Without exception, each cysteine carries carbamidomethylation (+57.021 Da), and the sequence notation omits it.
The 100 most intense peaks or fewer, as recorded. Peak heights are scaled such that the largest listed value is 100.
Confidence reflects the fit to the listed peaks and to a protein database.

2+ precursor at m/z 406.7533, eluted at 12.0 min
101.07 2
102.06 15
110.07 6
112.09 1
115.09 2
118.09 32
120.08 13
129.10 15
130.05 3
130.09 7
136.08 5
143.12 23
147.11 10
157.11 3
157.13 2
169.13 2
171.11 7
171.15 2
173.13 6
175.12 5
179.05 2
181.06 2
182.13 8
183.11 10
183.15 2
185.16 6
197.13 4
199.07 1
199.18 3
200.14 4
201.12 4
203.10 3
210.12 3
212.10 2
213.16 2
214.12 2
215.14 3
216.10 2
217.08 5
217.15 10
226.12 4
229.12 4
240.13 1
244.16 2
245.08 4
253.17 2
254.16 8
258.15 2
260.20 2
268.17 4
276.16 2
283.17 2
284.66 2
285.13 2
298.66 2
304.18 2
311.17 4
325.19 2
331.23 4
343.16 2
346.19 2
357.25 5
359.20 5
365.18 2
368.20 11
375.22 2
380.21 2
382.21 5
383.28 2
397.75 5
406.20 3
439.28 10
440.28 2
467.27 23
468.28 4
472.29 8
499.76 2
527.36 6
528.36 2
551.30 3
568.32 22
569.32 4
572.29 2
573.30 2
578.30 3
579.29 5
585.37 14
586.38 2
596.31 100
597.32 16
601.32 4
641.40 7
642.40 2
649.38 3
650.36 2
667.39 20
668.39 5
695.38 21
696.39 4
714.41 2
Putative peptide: QVLIRPS
Confidence in the match: very weak, 20%
Could also be: QVLLRPS - very weak, 20%
Matched peaks under the best match:
- 203.10: y2
- 359.20: y3
- 472.29: y4
- 585.37: y5
- 210.12: b2-H2O
- 101.07: a1
- 200.14: a2
- 397.75: p-H2O^2+
- 112.09: imm. R-NH3
- 586.38: y5 iso1

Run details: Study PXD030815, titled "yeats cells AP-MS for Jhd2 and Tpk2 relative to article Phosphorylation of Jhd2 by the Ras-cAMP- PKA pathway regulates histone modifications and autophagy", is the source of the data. The sample was sourced from Saccharomyces cerevisiae. Sample details: material: affinity-purified protein complexes from cell lysate; medium: YPD rich medium; time: grown to OD600 1.0; extract: anti-FLAG or IgG bead affinity purification, on-bead trypsin digest. Digestion of the proteins employed trypsin. Setup: Q Exactive HF, HCD.